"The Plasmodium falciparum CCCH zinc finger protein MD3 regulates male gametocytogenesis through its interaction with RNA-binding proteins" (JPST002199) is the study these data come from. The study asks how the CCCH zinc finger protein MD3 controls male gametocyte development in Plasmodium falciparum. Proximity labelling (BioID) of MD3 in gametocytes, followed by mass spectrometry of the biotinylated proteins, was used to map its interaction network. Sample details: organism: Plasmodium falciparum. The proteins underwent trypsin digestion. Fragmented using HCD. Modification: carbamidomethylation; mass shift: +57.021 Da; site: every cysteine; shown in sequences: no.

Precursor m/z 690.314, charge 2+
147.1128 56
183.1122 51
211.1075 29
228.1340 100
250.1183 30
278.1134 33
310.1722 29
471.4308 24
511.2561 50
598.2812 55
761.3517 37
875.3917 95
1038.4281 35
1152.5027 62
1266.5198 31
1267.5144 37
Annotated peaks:
147.1128 y1
310.1722 y2
511.2561 y4
598.2812 y5
761.3517 y6
875.3917 y7
1152.5027 y9
1266.5198 y10
228.1340 b2
211.1075 b2-NH3
250.1183 NY-CO internal
278.1134 NY internal
1267.5144 y10 13C
Call: INNYNYSSNYK (0.99)
Modified residues: none; Molecular formula: C61H86N16O21; Theoretical neutral mass: 1378.6153 Da; Cleavages seen: 8 of 10; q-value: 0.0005; Order not shown by the fragments: N3-Y4, S8-N9